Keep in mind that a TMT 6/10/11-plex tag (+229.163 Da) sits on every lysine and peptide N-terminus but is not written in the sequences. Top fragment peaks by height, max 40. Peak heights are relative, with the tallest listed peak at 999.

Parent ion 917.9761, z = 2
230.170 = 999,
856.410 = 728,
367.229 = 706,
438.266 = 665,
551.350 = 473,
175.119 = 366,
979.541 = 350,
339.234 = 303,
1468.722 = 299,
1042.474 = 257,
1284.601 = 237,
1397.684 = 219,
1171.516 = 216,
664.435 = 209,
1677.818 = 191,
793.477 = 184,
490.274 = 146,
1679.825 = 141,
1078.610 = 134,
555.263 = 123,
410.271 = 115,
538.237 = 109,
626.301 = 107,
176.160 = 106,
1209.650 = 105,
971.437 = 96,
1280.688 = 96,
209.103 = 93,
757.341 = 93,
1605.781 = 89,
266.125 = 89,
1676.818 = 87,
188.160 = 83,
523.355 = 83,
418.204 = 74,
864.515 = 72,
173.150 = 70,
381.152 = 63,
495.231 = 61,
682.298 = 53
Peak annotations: 175.12 = y1 +R, 418.20 = y3 +QD, 555.26 = y4 +H, 626.30 = y5 +A, 757.34 = y6 +M, 856.41 = y7 +V, 971.44 = y8 +D, 1042.47 = y9 +A, 1171.52 = y10 +E, 1284.60 = y11 +L, 1397.68 = y12 +L, 1468.72 = y13 +A, 367.23 = b1 +H, 438.27 = b2 +A, 551.35 = b3 +L, 664.44 = b4 +L, 793.48 = b5 +E, 864.52 = b6 +A, 979.54 = b7 +D, 490.27 = b7++, 1078.61 = b8 +V, 1209.65 = b9 +M, 1280.69 = b10 +A, 538.24 = y4-NH3, 339.23 = a1, 410.27 = a2, 523.36 = a3, 209.10 = int(AH), 266.13 = int(HQ), 381.15 = int(HQD), 230.17 = intact tag
Proposed sequence: HALLEADVMAHQDR (confidence 0.99)
PTMs: only the fixed ones; Elemental formula: C75[13C]4H128N23[15N]O24S; Intensity explained: 90%; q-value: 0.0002; Protein: Spectrin alpha chain (alpha-Spec, P13395)

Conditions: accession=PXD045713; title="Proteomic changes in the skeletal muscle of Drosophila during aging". Origin (species): Drosophila melanogaster. Experimental condition: run type: fraction series; strain: w1118; material: thorax (skeletal muscle), male; mixed conditions: age 1 week and 8 weeks; fraction: 14. Peptides were produced with trypsin as the protease. Instrument used: Orbitrap Fusion. Fragmentation used: HCD.